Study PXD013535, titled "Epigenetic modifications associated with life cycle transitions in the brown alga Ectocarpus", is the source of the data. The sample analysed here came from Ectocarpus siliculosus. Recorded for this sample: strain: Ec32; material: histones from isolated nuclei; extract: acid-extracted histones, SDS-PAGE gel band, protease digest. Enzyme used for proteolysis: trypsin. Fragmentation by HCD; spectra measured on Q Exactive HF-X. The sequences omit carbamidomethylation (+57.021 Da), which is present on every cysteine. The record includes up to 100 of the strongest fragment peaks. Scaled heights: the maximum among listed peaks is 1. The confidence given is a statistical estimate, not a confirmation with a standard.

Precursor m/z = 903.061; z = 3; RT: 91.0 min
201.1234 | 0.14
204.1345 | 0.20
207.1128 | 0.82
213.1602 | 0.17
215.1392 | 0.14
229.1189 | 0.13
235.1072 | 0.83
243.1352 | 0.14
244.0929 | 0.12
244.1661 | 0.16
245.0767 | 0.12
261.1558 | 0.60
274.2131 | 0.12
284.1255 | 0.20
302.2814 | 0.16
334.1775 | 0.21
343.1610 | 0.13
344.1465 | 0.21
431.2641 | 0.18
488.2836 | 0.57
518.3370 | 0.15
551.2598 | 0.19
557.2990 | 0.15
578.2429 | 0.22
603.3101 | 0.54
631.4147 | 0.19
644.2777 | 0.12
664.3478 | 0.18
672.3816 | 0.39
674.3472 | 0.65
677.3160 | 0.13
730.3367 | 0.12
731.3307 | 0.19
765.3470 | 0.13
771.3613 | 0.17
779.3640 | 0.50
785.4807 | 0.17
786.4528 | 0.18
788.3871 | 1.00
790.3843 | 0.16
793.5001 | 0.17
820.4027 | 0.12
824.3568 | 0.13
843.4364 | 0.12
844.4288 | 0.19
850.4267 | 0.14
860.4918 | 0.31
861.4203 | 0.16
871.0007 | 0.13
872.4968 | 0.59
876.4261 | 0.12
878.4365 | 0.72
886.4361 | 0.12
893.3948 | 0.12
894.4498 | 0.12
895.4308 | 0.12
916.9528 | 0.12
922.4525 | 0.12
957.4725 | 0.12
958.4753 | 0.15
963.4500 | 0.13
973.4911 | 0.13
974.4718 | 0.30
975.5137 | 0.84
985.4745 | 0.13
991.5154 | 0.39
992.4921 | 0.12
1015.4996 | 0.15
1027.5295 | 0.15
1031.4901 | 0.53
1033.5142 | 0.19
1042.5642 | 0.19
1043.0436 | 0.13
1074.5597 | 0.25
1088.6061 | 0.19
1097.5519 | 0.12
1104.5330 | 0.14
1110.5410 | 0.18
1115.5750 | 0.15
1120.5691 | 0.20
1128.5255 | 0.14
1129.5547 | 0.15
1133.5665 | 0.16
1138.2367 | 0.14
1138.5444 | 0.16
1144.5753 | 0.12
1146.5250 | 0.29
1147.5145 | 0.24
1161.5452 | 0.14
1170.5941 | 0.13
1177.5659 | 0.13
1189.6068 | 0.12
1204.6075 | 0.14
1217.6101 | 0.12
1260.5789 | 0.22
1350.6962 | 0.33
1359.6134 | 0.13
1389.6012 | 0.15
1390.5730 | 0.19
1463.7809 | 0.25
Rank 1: AYVDEVM[Oxidation]SFLM[Oxidation]ENDGWNADGGLGGK
How sure: 0.99
Mods: oxidation on M7 and oxidation on M11; Molecular formula: C116H171N29O42S2; Monoisotopic mass: 2706.1578 Da; Explained intensity: 36%; Protein: N/a (Esi_0071_0117, D7G662); Measured neutral mass: 2706.161 Da
Ions assigned: 204.1345 [y_2] | 207.1128 [a_2] | 235.1072 [b_2] | 244.0929 [ADG internal] | 261.1558 [y_3] | 334.1775 [b_3] | 343.1610 [DGGL internal] | 344.1465 [VDE internal] | 431.2641 [y_5] | 488.2836 [y_6] | 578.2429 [b_5] | 603.3101 [y_7] | 674.3472 [y_8] | 677.3160 [b_6] | 771.3613 [y_9-NH3] | 788.3871 [y_9] | 824.3568 [b_7] | 974.4718 [y_10] | 1031.4901 [y_11] | 1146.5250 [y_12] | 1260.5789 [y_13] | 1389.6012 [y_14]